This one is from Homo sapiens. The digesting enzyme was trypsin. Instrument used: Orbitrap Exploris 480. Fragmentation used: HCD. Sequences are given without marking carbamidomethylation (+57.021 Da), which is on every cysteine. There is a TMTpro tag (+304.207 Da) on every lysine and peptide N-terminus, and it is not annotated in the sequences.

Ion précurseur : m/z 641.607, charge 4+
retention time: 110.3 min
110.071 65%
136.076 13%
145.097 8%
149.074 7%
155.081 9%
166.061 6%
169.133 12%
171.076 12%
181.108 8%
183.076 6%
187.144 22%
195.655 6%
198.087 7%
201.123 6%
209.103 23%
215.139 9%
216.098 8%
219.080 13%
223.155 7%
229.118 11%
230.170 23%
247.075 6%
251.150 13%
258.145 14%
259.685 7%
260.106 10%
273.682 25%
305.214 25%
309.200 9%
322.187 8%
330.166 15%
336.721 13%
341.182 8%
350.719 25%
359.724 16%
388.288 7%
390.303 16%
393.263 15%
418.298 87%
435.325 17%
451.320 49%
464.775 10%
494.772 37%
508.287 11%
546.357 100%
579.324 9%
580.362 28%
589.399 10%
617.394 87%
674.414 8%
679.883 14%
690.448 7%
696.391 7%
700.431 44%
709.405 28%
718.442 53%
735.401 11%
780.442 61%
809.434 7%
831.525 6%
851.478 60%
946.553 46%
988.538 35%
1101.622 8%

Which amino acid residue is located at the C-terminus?
K (lysine).

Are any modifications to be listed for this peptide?
No, nothing to report.

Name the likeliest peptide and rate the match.
LQATLDMQSGIIHAAEEK
Match confidence: 99%

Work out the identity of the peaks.
  110.071 imm. H
  181.108 int HA-28
  187.144 int TL-28
  198.087 int QS-18
  201.123 int LD-28
  209.103 int HA
  215.139 int TL
  216.098 int QS
  219.080 int DM-28
  223.155 int IH-28
  229.118 int LD
  247.075 int DM
  251.150 int IH
  258.145 int SGI
  260.106 int MQ
  305.214 tag ion
  322.187 int IHA
  330.166 int TLD
  390.303 a1
  418.298 b1
  451.320 y1
  494.772 y6(2+)
  546.357 b2
  580.362 y2
  589.399 a3
  617.394 b3
  679.883 y10(2+)
  690.448 a4
  700.431 b4-18
  709.405 y3
  718.442 b4
  735.401 y11-17(2+)
  780.442 y4
  809.434 y12(2+)
  831.525 b5
  851.478 y5
  946.553 b6
  988.538 y6
  1101.622 y7

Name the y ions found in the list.
y1, y2, y3, y4, y5, y6, y7, y10 and y12.

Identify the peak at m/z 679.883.
The annotation at m/z 679.883 is y10(2+), which stands for the last 10 residues (SGIIHAAEEK), charge 2+.

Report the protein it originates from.
26S proteasome non-ATPase regulatory subunit 11 (PSMD11, O00231), residues 206 to 223.